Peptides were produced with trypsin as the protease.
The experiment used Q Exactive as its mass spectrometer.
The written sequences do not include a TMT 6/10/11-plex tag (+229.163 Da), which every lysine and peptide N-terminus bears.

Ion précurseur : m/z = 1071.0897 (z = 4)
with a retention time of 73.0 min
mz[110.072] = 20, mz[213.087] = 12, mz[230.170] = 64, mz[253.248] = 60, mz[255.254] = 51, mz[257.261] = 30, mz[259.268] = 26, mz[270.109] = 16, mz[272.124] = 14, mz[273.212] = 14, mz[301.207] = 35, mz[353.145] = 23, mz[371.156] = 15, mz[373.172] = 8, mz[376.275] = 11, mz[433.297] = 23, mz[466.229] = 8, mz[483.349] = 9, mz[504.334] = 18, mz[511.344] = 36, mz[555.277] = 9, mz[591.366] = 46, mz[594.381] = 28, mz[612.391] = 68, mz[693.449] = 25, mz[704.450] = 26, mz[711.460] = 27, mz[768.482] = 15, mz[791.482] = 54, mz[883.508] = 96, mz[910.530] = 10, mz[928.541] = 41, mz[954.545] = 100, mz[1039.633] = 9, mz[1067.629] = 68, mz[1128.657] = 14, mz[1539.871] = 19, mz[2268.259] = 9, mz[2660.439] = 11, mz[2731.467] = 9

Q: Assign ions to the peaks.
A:
376.28 y1
433.30 y2
504.33 y3
591.37 y4
704.45 y5
791.48 y6
928.54 y7
1128.66 y9
1539.87 y13
2660.44 y20
2731.47 y21
301.21 b1
511.34 b3
612.39 b4
711.46 b5
768.48 b6
883.51 b7
954.55 b8
1067.63 b9
910.53 y7-H2O
594.38 b4-H2O
693.45 b5-H2O
273.21 a1
483.35 a3
1039.63 a9
213.09 internal PD
270.11 internal PDG
272.12 internal VGD
371.16 internal PDGT
373.17 internal TVGD
555.28 internal PDGTLA
110.07 imm(H)
230.17 whole tag

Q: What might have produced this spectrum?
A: APITVGDAIPDGTLAYLDEENKPQSVSIHSLSAGK
Certainty: 0.99

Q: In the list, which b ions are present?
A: b1, b3, b4, b5, b6, b7, b8 and b9.